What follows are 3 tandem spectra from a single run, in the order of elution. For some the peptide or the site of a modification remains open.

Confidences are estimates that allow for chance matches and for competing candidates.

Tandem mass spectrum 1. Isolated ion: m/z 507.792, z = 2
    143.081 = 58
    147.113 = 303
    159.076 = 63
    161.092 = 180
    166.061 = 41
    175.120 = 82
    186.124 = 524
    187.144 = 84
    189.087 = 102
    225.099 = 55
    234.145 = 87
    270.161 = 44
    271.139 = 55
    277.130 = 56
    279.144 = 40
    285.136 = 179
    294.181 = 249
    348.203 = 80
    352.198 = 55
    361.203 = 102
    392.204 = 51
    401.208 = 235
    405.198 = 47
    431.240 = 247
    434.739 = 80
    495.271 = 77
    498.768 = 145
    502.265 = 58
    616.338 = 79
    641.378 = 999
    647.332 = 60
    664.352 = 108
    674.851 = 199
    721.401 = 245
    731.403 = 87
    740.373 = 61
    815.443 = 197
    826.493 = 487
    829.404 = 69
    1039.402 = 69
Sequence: STGKPLHFK
Confidence in the match: 80%
Other possibilities: none close
Identified fragments: {"y1": 147.113, "int(TG)": 159.076, "a2": 161.092, "int(GK)": 186.124, "b2": 189.087, "int(HF)": 285.136, "y2": 294.181, "int(PLH)": 348.203, "b7-H2O^2": 352.198, "b7^2": 361.203, "y3": 431.240, "b8^2": 434.739, "int(PLHF)": 495.271, "y5": 641.378, "b7": 721.401, "y7": 826.493}

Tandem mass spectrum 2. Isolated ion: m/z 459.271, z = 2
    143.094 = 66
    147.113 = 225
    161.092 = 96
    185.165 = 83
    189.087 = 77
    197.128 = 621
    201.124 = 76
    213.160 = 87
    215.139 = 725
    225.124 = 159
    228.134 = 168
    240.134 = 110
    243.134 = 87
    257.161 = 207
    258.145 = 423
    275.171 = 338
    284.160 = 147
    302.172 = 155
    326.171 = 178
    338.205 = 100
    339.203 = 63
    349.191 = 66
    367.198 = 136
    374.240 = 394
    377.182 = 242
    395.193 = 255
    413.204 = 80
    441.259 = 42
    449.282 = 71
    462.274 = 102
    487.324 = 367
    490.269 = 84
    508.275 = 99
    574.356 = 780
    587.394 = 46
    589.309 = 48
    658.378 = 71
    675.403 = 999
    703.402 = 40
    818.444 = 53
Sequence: ELTSLVQK
Confidence in the match: 98%
Other possibilities: none close
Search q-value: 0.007
Identified fragments: {"y1": 147.113, "int(TS-CO)": 161.092, "int(LV-CO)": 185.165, "int(TS)": 189.087, "int(SL)": 201.124, "int(LV)": 213.160, "a2": 215.139, "b2-H2O": 225.124, "int(VQ)": 228.134, "b2": 243.134, "y2-H2O": 257.161, "y2-NH3": 258.145, "y2": 275.171, "int(LTS-H2O)": 284.160, "int(LTS)": 302.172, "b3-H2O": 326.171, "y6^2": 338.205, "y3": 374.240, "b4-H2O": 413.204, "y4": 487.324, "y5": 574.356, "y6-NH3": 658.378, "y6": 675.403}

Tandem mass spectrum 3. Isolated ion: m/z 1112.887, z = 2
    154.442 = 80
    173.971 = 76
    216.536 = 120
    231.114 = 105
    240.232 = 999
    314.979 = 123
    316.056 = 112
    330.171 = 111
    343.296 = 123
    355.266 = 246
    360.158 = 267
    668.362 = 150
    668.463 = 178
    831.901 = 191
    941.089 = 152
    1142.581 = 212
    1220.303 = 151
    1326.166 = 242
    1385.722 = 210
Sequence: no peptide assigned

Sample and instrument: The sample was sourced from Arabidopsis thaliana. Peptides were produced with trypsin as the protease.